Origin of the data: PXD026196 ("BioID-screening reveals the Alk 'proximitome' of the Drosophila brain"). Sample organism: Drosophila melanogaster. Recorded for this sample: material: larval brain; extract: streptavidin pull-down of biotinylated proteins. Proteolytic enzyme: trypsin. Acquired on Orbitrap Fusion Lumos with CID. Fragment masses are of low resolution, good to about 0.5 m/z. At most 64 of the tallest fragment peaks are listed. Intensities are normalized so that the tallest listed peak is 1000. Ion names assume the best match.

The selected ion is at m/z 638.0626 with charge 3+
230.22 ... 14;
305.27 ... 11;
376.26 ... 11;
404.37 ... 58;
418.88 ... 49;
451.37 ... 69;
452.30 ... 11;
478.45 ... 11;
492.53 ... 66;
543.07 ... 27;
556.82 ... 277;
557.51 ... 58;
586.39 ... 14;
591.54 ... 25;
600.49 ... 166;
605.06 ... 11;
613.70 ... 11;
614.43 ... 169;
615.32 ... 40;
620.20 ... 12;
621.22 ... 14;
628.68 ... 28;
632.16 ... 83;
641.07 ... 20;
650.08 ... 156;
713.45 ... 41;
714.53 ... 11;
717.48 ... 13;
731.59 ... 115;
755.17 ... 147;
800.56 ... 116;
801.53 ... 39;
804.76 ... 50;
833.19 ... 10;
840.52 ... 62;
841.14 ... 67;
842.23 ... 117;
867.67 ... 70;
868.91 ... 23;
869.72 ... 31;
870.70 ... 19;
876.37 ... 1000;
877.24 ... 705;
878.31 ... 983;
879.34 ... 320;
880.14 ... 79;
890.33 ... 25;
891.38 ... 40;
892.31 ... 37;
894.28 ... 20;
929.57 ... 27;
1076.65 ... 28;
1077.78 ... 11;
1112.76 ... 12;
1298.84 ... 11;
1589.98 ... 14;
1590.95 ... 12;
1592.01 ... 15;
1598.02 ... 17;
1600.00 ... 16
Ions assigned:
451.37 → y1 +K(tmtpro)
614.43 → y2 +Y
713.45 → y3 +V
800.56 → y4 +S
929.57 → y5 +E
1076.65 → y6 +F
755.17 → y7++ +K(tmtpro)
404.37 → b1 +(tmtpro)-V
418.88 → b2++ +K(tmtpro)
492.53 → b3++ +F
1112.76 → b4 +E
556.82 → b4++
600.49 → b5++ +S
1298.84 → b6 +V
650.08 → b6++
731.59 → b7++ +Y
591.54 → b5-H2O++
641.07 → b6-H2O++
632.16 → p-H2O+++
452.30 → y1 isotope
615.32 → y2 isotope
714.53 → y3 isotope
801.53 → y4 isotope
1077.78 → y6 isotope
Leading candidate: (tmtpro)-VK(tmtpro)FESVYK(tmtpro)
Estimated confidence: almost certain, 99%
Mods: a TMTpro tag on the N-terminus, a TMTpro tag on K2 and a TMTpro tag on K8
Formula: C72[13C]21H149N13[15N]6O22
Theoretical neutral mass: 1911.1651 Da
Precursor error: +0.4 ppm
Organism: Drosophila melanogaster
Observed mass: 1911.166 Da
Stretches of unproven order: none